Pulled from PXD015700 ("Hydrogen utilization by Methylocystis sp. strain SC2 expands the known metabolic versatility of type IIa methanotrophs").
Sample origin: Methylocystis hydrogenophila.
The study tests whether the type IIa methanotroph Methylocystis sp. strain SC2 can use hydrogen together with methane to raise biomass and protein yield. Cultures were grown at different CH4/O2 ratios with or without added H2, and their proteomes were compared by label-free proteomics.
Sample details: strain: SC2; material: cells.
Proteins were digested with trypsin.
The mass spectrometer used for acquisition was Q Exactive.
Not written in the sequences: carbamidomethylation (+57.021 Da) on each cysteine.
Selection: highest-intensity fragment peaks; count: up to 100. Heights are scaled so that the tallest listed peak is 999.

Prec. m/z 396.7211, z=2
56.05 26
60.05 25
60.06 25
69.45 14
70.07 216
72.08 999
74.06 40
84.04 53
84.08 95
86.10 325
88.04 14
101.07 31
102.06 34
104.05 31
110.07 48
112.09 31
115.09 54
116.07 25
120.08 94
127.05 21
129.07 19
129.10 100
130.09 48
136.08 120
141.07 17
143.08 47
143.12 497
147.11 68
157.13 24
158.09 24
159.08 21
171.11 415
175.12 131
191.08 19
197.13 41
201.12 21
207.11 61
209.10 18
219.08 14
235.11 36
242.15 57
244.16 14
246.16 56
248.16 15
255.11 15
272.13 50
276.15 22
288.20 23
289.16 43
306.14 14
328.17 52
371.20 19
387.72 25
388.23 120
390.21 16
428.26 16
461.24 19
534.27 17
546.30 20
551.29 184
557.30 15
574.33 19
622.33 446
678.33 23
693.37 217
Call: VAAYVNR (0.99)
Modified residues: none | Chemical formula: C35H57N11O10 | Monoisotopic mass: 791.4290 Da | Intensity explained: 66% | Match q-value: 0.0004 | Measured neutral mass: 791.428 Da
Ions assigned:
ion	m/z
immonium V	72.08
immonium R-17	112.09
int AA-28	115.09
immonium Y	136.08
int AA	143.08
a2	143.12
y1-17	158.09
b2	171.11
y1	175.12
int AY-28	207.11
int AY	235.11
b3	242.15
y2-17	272.13
y4(2+)	276.15
y2	289.16
int AAY	306.14
y3-17	371.20
parent-18(2+)	387.72
y3	388.23
y4-17	534.27
y4	551.29
y5	622.33
y6	693.37